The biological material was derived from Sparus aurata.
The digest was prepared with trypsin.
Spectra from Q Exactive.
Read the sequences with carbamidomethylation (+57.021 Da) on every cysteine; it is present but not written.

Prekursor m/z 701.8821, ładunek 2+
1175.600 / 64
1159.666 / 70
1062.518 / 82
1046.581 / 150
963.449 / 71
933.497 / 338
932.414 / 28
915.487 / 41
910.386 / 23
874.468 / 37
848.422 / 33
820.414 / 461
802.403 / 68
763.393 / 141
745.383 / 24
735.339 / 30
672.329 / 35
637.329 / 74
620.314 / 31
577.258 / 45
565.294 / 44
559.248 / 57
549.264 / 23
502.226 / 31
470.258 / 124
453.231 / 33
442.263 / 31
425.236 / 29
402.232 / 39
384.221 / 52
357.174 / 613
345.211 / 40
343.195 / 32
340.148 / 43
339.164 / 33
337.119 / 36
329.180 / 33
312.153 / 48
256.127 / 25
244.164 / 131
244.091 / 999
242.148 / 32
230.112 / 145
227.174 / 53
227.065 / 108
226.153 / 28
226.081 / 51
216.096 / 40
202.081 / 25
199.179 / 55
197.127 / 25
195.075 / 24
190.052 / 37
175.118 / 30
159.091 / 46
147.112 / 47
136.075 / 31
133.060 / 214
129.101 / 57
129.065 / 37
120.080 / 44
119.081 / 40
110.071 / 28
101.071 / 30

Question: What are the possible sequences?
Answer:
1) DQLLLGPTYGTPK 99%

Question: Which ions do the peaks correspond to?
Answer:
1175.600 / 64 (none)
1159.666 / 70 (y11)
1062.518 / 82 (none)
1046.581 / 150 (y10)
963.449 / 71 (none)
933.497 / 338 (y9)
932.414 / 28 (none)
915.487 / 41 (y9-H2O)
910.386 / 23 (none)
874.468 / 37 (none)
848.422 / 33 (none)
820.414 / 461 (y8)
802.403 / 68 (y8-H2O)
763.393 / 141 (y7)
745.383 / 24 (y7-H2O)
735.339 / 30 (none)
672.329 / 35 (none)
637.329 / 74 (none)
620.314 / 31 (none)
577.258 / 45 (none)
565.294 / 44 (y5)
559.248 / 57 (none)
549.264 / 23 (none)
502.226 / 31 (none)
470.258 / 124 (b4)
453.231 / 33 (b4-NH3)
442.263 / 31 (none)
425.236 / 29 (none)
402.232 / 39 (y4)
384.221 / 52 (y4-H2O)
357.174 / 613 (b3)
345.211 / 40 (y3)
343.195 / 32 (none)
340.148 / 43 (b3-NH3)
339.164 / 33 (b3-H2O)
337.119 / 36 (none)
329.180 / 33 (a3)
312.153 / 48 (none)
256.127 / 25 (int GPT)
244.164 / 131 (y2)
244.091 / 999 (b2)
242.148 / 32 (int QL)
230.112 / 145 (none)
227.174 / 53 (int LL)
227.065 / 108 (b2-NH3)
226.153 / 28 (y2-H2O)
226.081 / 51 (b2-H2O)
216.096 / 40 (a2)
202.081 / 25 (none)
199.179 / 55 (int LL-CO)
197.127 / 25 (none)
195.075 / 24 (none)
190.052 / 37 (none)
175.118 / 30 (none)
159.091 / 46 (none)
147.112 / 47 (y1)
136.075 / 31 (imm. Y)
133.060 / 214 (none)
129.101 / 57 (y1-H2O)
129.065 / 37 (none)
120.080 / 44 (none)
119.081 / 40 (none)
110.071 / 28 (none)
101.071 / 30 (imm. Q)
Likely interfering peptide: TQIVDIDIATCR [z=2] - y1 175.12, b2 230.11, b3 343.20, b4 442.26, y5 620.31, y6 735.34, y7 848.42, y8 963.45, y9 1062.52, y10 1175.60